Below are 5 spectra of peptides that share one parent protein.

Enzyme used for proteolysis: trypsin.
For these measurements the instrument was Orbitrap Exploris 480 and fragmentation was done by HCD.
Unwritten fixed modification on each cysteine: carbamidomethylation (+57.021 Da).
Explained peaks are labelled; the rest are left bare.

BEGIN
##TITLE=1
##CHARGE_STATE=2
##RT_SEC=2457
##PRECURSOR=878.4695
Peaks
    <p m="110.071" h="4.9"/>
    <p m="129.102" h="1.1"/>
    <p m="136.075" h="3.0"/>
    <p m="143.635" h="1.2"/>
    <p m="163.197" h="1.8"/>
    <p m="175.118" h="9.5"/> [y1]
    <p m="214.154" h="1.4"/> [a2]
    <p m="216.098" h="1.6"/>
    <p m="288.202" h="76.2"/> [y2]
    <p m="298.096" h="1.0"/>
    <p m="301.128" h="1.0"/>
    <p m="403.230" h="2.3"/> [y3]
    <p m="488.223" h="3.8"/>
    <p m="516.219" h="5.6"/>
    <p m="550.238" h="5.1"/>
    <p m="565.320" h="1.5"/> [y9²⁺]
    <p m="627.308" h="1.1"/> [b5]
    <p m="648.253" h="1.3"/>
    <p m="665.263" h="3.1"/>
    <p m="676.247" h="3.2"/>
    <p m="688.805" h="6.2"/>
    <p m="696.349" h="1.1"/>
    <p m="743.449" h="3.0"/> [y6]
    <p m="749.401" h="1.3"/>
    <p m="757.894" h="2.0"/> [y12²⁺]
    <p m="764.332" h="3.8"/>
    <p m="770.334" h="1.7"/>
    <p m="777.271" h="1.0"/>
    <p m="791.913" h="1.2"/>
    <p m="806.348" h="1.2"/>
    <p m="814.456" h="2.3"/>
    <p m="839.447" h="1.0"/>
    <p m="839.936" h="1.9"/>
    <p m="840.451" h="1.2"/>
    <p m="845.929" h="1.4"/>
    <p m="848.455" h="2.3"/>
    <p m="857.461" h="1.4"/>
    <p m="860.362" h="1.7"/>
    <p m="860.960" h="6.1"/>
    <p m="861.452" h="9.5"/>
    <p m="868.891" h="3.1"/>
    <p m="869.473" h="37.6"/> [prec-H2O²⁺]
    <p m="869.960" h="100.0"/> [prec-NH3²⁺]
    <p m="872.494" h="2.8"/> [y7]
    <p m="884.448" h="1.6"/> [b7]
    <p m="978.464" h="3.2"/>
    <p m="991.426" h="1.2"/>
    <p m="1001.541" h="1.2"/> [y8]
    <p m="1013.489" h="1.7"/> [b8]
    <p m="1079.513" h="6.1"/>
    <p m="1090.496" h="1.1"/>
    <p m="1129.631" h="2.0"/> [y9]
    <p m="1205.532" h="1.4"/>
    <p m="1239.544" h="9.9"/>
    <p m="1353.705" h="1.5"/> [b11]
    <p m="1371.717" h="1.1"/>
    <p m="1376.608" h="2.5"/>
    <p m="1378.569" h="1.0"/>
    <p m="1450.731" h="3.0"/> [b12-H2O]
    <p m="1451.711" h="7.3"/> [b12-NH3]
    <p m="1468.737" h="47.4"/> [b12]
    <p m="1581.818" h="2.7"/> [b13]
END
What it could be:
  QIQQEKEEAIRDIR	0.98
Further peaks fit a co-eluting peptide: SGAYHCTTIVDCNTR/2 at m/z 877.88, with b3 at 216.098, b5 at 516.219, y4 at 550.238, y5 at 665.263, b6 at 676.247, y6 at 764.332, y8 at 978.464, b9 at 991.426, y9 at 1079.513, b10 at 1090.496, b11 at 1205.532, y10 at 1239.544, y11 at 1376.608

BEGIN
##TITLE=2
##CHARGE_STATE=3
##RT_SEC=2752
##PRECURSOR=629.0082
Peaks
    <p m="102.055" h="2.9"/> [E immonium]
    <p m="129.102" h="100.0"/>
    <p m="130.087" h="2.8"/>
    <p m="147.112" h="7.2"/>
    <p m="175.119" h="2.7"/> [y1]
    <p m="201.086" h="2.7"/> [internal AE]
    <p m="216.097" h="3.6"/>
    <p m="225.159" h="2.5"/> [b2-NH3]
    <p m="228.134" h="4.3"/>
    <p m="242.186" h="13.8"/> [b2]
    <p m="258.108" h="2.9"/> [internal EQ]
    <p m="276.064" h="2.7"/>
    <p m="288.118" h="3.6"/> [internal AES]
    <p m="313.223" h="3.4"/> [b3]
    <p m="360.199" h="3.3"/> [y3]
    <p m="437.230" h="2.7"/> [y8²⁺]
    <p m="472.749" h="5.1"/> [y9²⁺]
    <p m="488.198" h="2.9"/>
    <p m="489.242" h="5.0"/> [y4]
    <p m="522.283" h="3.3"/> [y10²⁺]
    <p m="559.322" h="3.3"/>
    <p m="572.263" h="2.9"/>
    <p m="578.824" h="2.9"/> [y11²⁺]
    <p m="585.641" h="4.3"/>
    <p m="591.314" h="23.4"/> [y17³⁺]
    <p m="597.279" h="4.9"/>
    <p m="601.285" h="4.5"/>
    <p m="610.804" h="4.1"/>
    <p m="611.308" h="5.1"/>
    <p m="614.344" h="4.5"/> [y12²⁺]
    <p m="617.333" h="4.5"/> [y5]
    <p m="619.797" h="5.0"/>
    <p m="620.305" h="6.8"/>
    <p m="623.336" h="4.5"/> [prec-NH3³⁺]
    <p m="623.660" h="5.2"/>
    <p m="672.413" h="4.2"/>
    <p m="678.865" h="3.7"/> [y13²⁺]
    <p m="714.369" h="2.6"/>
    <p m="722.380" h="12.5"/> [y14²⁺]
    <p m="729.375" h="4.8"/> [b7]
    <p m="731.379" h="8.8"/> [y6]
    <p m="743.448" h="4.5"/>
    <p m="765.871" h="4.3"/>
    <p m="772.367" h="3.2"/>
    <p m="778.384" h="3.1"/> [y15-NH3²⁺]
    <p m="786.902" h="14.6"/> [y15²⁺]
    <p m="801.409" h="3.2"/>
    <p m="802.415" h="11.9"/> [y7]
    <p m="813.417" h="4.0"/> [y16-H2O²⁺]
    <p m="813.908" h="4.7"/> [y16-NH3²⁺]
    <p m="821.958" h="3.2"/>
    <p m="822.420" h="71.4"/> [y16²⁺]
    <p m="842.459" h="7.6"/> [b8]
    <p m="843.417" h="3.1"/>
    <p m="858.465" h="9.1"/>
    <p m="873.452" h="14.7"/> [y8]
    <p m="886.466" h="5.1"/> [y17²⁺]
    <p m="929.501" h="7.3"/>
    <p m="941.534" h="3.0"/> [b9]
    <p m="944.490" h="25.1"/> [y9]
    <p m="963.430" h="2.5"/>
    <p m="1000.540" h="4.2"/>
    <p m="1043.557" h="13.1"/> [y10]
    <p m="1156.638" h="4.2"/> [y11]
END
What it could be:
  LKAESEALVAAANKEQGR	0.99
Further peaks fit a co-eluting peptide: NEKKEQEAADALNNAIK/3 at m/z 629.32, with y1 at 147.112, y5 at 559.322, y8 at 858.465, y9 at 929.501, y10 at 1000.540

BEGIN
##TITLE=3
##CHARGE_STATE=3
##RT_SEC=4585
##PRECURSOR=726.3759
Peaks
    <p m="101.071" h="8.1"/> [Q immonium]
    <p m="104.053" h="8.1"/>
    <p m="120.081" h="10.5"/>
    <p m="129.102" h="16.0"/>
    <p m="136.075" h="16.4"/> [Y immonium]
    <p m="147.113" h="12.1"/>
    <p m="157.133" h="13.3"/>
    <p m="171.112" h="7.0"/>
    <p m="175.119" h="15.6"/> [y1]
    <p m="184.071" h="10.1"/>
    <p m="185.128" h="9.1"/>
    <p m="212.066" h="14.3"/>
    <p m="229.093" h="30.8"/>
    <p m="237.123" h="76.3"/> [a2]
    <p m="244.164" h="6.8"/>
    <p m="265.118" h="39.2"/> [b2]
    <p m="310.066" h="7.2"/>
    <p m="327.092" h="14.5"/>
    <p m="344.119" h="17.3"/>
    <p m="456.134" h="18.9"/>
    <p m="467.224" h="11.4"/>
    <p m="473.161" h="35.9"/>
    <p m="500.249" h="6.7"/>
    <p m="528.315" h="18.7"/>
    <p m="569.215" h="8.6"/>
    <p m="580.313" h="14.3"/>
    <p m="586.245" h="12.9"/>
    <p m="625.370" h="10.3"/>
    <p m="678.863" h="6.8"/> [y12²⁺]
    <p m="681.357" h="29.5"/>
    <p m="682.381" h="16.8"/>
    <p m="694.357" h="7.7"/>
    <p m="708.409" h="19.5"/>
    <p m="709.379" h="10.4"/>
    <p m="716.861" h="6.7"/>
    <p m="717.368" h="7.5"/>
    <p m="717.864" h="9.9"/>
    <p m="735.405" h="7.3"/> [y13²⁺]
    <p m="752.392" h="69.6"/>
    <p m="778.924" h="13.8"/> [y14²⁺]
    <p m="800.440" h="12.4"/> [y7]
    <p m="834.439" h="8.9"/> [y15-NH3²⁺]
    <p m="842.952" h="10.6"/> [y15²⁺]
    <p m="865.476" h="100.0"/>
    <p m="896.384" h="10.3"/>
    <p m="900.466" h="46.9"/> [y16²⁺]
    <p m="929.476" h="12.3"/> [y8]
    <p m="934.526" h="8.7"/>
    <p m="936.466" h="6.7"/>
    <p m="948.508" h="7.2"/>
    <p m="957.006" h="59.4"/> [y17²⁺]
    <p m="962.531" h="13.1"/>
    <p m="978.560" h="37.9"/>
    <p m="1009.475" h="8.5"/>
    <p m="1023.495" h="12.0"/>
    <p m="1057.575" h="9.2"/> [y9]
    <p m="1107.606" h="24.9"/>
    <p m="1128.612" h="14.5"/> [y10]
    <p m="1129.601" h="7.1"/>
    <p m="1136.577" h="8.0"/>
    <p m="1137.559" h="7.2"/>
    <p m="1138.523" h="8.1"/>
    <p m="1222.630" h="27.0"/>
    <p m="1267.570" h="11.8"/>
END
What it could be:
  TYIDQSLEVAKEANAQLQR	0.99

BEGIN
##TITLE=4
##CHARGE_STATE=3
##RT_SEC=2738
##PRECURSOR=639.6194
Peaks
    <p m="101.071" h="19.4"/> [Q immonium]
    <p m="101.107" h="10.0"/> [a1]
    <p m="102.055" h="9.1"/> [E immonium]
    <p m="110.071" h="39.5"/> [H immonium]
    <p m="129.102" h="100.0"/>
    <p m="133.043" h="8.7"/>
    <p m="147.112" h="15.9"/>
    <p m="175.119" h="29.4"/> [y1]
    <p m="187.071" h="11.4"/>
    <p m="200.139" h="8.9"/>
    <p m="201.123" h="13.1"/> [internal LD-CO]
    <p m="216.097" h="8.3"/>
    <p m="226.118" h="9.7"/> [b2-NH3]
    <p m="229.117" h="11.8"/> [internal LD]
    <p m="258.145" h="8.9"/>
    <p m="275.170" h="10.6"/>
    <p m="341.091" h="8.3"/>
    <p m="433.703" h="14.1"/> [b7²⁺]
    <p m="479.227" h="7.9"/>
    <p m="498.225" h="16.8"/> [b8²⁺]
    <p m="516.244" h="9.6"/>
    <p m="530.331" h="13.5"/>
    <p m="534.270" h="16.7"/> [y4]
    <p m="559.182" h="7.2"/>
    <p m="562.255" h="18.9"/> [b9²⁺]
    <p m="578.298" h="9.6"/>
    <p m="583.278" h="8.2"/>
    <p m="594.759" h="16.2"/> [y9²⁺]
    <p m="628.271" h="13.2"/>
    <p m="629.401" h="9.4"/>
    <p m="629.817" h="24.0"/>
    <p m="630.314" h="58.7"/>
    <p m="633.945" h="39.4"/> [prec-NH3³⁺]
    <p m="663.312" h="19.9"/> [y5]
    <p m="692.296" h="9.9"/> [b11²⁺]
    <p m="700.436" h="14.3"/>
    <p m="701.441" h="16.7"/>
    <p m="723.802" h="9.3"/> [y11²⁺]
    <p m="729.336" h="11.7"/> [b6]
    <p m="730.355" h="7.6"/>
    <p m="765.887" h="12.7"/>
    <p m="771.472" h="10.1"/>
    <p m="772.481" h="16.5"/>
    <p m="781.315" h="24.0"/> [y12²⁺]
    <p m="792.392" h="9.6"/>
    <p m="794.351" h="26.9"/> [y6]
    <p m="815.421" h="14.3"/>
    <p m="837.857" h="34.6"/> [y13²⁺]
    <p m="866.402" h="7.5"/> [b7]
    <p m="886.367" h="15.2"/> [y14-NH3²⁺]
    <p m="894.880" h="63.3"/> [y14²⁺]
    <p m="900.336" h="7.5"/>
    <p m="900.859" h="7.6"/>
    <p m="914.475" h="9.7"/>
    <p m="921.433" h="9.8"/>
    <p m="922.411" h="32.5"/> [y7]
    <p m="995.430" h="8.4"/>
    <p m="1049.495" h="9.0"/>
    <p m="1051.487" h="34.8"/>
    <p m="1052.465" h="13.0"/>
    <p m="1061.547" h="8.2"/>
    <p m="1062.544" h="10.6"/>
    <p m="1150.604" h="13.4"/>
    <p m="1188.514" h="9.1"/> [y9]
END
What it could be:
  KNLDEEHEQMEMIDR	0.99
Further peaks fit a co-eluting peptide: QSCEAAVAAIQK/2 at m/z 638.32, with y1 at 147.112, b2 at 216.097, y2 at 275.170, y5 at 530.331, y6 at 629.401, y7 at 700.436, y8 at 771.472

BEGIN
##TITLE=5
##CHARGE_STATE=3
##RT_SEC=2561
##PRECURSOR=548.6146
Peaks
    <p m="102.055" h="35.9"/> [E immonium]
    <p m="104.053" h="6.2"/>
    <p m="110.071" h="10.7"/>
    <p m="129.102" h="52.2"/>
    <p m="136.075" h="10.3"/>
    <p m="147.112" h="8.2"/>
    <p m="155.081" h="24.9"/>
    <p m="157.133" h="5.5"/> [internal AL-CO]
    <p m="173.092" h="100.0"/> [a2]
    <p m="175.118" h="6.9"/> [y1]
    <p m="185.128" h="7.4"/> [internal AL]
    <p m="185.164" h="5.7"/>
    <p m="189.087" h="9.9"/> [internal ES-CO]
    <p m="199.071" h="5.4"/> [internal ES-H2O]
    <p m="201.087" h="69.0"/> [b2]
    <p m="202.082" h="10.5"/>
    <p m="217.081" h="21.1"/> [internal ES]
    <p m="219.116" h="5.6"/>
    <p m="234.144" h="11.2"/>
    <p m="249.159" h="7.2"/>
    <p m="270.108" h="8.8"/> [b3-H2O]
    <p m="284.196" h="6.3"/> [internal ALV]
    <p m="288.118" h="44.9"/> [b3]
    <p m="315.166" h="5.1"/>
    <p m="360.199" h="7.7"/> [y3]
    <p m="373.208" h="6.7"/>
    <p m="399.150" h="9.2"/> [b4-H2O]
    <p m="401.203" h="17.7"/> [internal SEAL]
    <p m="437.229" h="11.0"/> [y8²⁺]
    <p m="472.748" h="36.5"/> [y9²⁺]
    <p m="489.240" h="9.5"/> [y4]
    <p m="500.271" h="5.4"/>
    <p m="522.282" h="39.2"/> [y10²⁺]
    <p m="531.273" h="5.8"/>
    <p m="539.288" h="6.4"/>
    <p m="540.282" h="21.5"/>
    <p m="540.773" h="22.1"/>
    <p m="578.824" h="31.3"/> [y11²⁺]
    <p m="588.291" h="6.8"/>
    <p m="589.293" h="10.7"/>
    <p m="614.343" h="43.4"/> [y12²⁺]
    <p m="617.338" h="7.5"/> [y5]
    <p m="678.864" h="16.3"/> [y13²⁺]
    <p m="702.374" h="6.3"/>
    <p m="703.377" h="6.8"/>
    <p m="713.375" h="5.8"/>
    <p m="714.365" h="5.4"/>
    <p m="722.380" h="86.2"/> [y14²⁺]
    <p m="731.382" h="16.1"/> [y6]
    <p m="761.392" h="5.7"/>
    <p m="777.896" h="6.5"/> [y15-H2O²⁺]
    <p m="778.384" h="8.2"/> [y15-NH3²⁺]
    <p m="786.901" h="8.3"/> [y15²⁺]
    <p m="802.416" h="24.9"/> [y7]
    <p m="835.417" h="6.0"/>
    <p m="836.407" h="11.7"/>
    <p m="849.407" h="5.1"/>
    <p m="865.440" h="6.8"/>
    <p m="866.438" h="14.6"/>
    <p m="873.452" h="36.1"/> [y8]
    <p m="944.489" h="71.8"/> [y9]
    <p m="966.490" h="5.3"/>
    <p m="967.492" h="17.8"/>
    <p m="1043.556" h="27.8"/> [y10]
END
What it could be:
  AESEALVAAANKEQGR	0.99

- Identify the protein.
  ATP synthase subunit b (atpF, A0A139LI99, Bacteroides intestinalis).

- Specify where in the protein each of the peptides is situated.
  TYIDQSLEVAKEANAQLQR (42-60), LKAESEALVAAANKEQGR (61-78), AESEALVAAANKEQGR (63-78), QIQQEKEEAIRDIR (112-125), KNLDEEHEQMEMIDR (142-156).

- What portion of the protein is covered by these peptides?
  Coverage: 66 of 168 residues, 39%.